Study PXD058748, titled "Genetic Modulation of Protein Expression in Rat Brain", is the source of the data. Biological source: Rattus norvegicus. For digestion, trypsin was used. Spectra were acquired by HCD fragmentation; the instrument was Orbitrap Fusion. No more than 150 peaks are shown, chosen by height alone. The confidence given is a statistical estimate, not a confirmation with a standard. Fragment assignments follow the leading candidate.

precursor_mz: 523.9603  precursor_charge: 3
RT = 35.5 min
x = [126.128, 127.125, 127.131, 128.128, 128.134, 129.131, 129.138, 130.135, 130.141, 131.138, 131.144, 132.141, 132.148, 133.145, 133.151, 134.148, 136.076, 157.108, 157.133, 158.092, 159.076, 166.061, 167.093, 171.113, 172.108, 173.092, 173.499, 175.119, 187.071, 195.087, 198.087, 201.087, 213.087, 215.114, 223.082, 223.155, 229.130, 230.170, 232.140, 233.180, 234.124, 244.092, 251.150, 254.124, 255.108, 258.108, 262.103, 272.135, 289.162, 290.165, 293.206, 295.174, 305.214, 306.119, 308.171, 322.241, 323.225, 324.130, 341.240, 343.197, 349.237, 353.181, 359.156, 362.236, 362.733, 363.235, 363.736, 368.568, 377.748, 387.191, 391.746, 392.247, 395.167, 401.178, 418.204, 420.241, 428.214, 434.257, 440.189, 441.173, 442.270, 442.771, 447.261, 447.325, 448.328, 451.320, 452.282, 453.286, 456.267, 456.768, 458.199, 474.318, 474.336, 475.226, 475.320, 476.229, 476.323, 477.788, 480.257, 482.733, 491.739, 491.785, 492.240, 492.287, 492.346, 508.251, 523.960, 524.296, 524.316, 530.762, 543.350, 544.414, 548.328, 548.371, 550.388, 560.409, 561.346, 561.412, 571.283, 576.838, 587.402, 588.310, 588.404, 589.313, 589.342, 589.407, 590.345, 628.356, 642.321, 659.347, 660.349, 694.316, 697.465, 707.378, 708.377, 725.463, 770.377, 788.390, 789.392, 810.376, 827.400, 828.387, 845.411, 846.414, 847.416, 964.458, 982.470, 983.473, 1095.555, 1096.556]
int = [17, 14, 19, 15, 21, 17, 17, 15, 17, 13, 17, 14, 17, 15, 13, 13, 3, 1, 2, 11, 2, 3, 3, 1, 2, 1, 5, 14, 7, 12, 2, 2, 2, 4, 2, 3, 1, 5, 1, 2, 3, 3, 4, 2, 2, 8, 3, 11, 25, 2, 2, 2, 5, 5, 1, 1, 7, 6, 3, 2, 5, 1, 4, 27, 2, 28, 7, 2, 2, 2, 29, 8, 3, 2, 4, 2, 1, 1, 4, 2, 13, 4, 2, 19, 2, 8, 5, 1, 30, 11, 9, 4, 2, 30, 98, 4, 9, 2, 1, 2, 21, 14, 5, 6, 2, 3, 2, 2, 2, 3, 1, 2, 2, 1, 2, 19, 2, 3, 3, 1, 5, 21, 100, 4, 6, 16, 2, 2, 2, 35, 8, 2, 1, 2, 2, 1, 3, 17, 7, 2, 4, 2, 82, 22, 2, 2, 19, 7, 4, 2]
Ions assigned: y1 +R = 175.119; y2 +G = 232.140; y3 +G = 289.162; y4 +E = 418.204; y5 +G = 475.226; y6 +L = 588.310; y7 +A = 659.347; y8 +E = 788.390; y9 +G = 845.411; y10 +H = 982.470; y10^2 = 491.739; y11 +L = 1095.555; b1 +[TMTpro]-G = 362.236; b2 +L = 475.320; b3 +L = 588.404; b4 +H = 725.463; b4^2 = 363.235; b5^2 +G = 391.746; b6^2 +E = 456.267; b7^2 +A = 491.785; b8^2 +L = 548.328; b9^2 +G = 576.838; y1-18 = 157.108; y1-17 = 158.092; y2-17 = 215.114; y3-17 = 272.135; y4-17 = 401.178; y5-17 = 458.199; y6-17 = 571.283; y7-17 = 642.321; y8-18 = 770.377; y9-18 = 827.400; y9-17 = 828.387; y10-18 = 964.458; y10-18^2 = 482.733; b6-18^2 = 447.261; a2 = 447.325; a3 = 560.409; a4 = 697.465; parent^3 = 523.960; int(GE-28) = 159.076; int(HG-28) = 167.093; int(LG) = 171.113; int(EA-28) = 173.092; int(GE) = 187.071; int(HG) = 195.087; int(EA) = 201.087; int(LH-28) = 223.155; int(GEG) = 244.092; int(LH) = 251.150; int(GEA) = 258.108; int(HGE-18) = 306.119; int(LHG) = 308.171; int(HGE) = 324.130; int(HGEA) = 395.167; intact tag = 305.214; reporter ion = 126.128; reporter ion = 127.125; reporter ion = 127.131; reporter ion = 128.128; reporter ion = 128.134; reporter ion = 129.131; reporter ion = 129.138; reporter ion = 130.135; reporter ion = 130.141; reporter ion = 131.138; reporter ion = 131.144; reporter ion = 132.141; reporter ion = 132.148; reporter ion = 133.145; reporter ion = 133.151; reporter ion = 134.148; y3+i = 290.165; b4^2+i = 363.736; b5^2+i = 392.247; a2+i = 448.328; b6^2+i = 456.768; y5+i = 476.229; b2+i = 476.323; y10^2+i = 492.240; b7^2+i = 492.287; parent^3+i = 524.296; a3+i = 561.412; y6+i = 589.313; b3+i = 589.407; y7+i = 660.349; y8+i = 789.392; y9+i = 846.414; y9+2i = 847.416; y10+i = 983.473; y11+i = 1096.556
Proposed sequence: [TMTpro]-GLLHGEALGEGGR (near certain, 99%)
Modifications: a TMTpro tag on the N-terminus
Formula: C61[13C]7H113N19[15N]2O21
Monoisotopic mass: 1568.8595 Da
Error: -0.3 ppm
Intensity explained: 88%
Bond coverage: 12 of 12
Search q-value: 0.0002
From protein: Caskin-2 (Caskin2, A6HKQ8)
Protein positions: 624-636
Species: Rattus norvegicus